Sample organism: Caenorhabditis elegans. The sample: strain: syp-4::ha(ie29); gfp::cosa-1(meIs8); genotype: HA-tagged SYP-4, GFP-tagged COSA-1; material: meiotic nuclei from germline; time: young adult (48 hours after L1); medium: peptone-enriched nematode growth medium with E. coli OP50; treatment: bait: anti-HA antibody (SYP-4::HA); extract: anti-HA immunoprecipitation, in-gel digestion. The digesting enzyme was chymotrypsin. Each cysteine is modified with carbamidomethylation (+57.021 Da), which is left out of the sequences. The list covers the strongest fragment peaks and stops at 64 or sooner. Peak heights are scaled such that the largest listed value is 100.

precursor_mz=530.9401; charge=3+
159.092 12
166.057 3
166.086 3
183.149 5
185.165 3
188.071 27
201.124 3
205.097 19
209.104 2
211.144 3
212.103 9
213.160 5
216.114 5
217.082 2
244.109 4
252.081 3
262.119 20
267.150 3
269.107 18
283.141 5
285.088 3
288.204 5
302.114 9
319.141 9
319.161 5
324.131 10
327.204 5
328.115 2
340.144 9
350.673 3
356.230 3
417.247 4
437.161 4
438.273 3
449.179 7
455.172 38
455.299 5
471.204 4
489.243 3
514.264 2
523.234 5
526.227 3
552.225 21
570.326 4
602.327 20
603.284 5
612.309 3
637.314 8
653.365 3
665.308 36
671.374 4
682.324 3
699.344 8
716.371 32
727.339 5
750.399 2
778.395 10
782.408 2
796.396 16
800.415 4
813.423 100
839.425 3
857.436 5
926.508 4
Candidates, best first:
1. MHADPILPNANERL | 99%
Molecular formula: C68H111N21O21S | Calculated monoisotopic mass: 1589.7984 Da | Precursor error: +0.0 ppm | Explained intensity: 65% | Protein: Secreted protein (CELE_T27E7.1, O45855) | Protein positions: 100-113 | Observed mass: 1589.798 Da
Marked peaks:
int(PI-CO)	183.149
int(HA)	209.104
int(PI)	211.144
int(PN)	212.103
b2	269.107
int(PNA)	283.141
y2	288.204
int(HAD)	324.131
b3	340.144
y3	417.247
b4-H2O	437.161
int(ILPN)	438.273
b4	455.172
y4-NH3	514.264
int(PNANE)	526.227
b5	552.225
y5	602.327
a6	637.314
b6	665.308
int(PNANER)	682.324
y6-NH3	699.344
y6	716.371
a7	750.399
b7	778.395
y7-NH3	796.396
y7	813.423
b8-H2O	857.436
y8	926.508